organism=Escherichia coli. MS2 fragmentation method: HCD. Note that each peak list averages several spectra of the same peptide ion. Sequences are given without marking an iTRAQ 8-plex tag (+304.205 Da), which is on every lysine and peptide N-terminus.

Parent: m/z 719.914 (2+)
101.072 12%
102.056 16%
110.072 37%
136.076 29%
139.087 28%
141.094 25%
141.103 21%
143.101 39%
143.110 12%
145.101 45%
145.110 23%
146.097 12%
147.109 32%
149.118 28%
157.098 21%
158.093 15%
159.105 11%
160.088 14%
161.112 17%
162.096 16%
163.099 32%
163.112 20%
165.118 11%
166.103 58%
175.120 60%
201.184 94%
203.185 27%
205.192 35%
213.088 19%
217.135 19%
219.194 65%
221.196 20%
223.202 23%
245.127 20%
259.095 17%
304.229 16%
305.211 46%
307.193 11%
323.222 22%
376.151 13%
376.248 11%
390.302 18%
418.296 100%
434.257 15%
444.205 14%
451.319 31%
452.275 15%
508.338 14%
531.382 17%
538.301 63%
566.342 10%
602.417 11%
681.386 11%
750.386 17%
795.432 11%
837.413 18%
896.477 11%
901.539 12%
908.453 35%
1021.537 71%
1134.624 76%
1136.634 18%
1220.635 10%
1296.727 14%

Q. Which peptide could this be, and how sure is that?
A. IIASPDYISR (confidence 99%)

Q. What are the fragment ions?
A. y1 at 175.120, y4 at 538.301, y6 at 750.386, y7 at 837.413, y8 at 908.453, y9 at 1021.537, b1 at 418.296, b2 at 531.382, b3 at 602.417, b6 at 901.539, y1-NH3 at 158.093, y2-NH3 at 245.127, a1 at 390.302, internal PDY at 376.151, Imm-Y at 136.076, intact tag at 305.211

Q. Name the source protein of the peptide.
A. Uncharacterized HTH-type transcriptional regulator YafC (yafC, P30864), residues 166 to 175.